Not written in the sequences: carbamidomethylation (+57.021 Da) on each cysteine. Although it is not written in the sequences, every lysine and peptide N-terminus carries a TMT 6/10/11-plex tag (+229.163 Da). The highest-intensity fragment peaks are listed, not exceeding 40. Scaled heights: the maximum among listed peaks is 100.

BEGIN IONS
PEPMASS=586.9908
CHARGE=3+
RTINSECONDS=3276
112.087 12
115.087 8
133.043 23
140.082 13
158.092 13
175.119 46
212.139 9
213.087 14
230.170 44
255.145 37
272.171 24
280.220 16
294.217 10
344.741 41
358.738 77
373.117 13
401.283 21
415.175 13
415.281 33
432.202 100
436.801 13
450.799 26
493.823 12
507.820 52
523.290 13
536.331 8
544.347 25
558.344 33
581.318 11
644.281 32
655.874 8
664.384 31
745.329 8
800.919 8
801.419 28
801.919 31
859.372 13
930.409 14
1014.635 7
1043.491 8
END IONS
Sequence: KELANTPDCPR (99%)
Modified residues: only the fixed ones
Chemical formula: C69[13C]8H129N19[15N]2O23S
Theoretical neutral mass: 1757.9500 Da
Precursor mass error: +0.3 ppm
Intensity explained: 74%
Backbone bonds with an ion: 9 of 10
Source protein: Phosphatidylinositol transfer protein beta isoform (Pitpnb, P53811)
Protein positions: 179-189
Taxon: Mus musculus
Measured neutral mass: 1757.951 Da
Order taken from the database: P7-D8
Fragment annotation: 432.202 -> y3, 358.738 -> b2++, 507.820 -> b5++, 175.119 -> y1, 230.170 -> tag ion, 255.145 -> y2-NH3, 415.281 -> b3++, 558.344 -> b6++, 644.281 -> y5, 664.384 -> b8++, 450.799 -> b4++, 272.171 -> y2, 133.043 -> imm. C(cam), 213.087 -> internal PD, 930.409 -> y8, 859.372 -> y7, 373.117 -> internal PDC, 158.092 -> y1-NH3, 415.175 -> y3-NH3, 112.087 -> imm. R-NH3, 581.318 -> precursor-NH3+++, 294.217 -> b1++, 745.329 -> y6, 1043.491 -> y9, 655.874 -> b8-NH3++, 1014.635 -> b5

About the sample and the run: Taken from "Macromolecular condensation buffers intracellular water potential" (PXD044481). The biological source of the sample is Mus musculus. Primary mouse lung fibroblasts were adapted for two weeks to different temperatures and medium osmolarities to study proteome and phosphoproteome adaptation to changes in water potential. Ten samples (five conditions in duplicate) were TMT-labelled, pooled and fractionated. Conditions of this sample: material: primary lung fibroblasts; tmt channels: control, hypoosmotic, hyperosmotic, low temperature, high temperature (duplicates) mixed in one run. The peptides come from proteins digested with trypsin. Which instrument and fragmentation? Q Exactive and HCD.